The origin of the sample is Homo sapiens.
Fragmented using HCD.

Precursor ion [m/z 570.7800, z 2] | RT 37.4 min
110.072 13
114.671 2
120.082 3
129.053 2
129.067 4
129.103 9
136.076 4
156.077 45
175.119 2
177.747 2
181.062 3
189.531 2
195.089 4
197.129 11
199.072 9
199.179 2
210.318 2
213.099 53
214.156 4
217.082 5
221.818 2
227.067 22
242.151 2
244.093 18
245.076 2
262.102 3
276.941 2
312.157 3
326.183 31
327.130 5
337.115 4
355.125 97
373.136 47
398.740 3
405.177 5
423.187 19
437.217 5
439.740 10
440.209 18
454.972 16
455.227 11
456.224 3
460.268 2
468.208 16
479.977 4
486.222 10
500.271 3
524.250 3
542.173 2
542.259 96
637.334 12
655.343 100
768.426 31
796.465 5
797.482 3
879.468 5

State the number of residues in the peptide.
Length: 10 residues.

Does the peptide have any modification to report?
No, there is none to report.

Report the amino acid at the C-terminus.
Residue: histidine (H).

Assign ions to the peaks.
y1 +H (156.08), y2 +G (213.10), y3 +L (326.18), y4 +E (455.23), y5 +S (542.26), y6 +L (655.34), y7 +I (768.43), b2 +ED (245.08), b3 +Q (373.14), b4 +I (486.22), y2-18 (195.09), y4-18 (437.22), y5-18 (524.25), y6-18 (637.33), y8-18^2 (439.74), b2-18 (227.07), b3-18 (355.13), b4-18 (468.21), a2 (217.08), QI-28 internal (214.16), QI internal (242.15), DQ internal (244.09), immonium H (110.07)

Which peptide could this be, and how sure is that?
EDQILSELGH
Certainty: confident

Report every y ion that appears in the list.
y1, y2, y3, y4, y5, y6 and y7.

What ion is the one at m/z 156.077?
The signal at m/z 156.077 is annotated y1: the last residue (H), charge 1+.

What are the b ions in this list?
b2, b3 and b4.

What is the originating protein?
LIM/homeobox protein Lhx4 (LHX4, Q969G2), residues 260 to 269.